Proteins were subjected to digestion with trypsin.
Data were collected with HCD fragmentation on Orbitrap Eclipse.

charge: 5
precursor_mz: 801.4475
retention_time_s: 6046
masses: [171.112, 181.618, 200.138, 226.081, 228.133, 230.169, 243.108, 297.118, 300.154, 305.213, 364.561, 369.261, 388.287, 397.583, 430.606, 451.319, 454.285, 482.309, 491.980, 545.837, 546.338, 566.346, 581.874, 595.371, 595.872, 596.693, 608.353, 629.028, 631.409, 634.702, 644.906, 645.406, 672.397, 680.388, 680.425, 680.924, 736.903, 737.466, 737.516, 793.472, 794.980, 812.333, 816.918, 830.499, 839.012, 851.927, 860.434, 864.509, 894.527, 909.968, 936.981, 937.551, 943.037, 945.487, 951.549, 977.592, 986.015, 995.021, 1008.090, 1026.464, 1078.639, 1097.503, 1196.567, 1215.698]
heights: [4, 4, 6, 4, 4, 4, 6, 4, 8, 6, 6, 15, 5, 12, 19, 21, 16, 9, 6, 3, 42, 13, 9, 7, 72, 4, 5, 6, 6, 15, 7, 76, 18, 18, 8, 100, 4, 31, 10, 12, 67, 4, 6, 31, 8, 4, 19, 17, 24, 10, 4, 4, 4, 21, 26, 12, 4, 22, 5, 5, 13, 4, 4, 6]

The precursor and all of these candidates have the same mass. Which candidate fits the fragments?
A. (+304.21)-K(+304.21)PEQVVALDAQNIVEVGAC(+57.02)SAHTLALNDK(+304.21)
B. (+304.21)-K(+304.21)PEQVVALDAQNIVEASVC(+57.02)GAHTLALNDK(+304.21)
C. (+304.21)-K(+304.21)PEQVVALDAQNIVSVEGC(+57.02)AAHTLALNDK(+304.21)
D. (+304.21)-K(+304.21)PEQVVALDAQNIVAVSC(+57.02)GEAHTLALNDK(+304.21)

The answer is D. Matched b and y ions: 24 for A, 25 for B, 24 for C and 28 for D.

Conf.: high, 99%
Peak assignments: 171.112 internal VA | 200.138 internal QV-CO | 228.133 internal QV | 243.108 internal QN | 300.154 internal ALD | 305.213 tag ion | 369.261 b1++ | 451.319 y1+ | 482.309 b3++ | 546.338 b4++ | 566.346 y2+ | 595.872 b5++ | 608.353 y8++ | 645.406 b6++ | 680.388 y3+ | 680.924 b7++ | 736.903 y11++ | 737.466 b8++ | 737.516 b1+ | 793.472 y4+ | 794.980 b9++ | 816.918 y12++ | 830.499 b10++ | 851.927 y13-NH3++ | 860.434 y13++ | 864.509 y5+ | 894.527 b11++ | 909.968 y14++ | 936.981 y15-NH3++ | 943.037 b12-NH3++ | 945.487 y15++ | 951.549 b12++ | 977.592 y6+ | 986.015 y16-H2O++ | 995.021 y16++ | 1008.090 b13++ | 1078.639 y7+ | 1215.698 y8+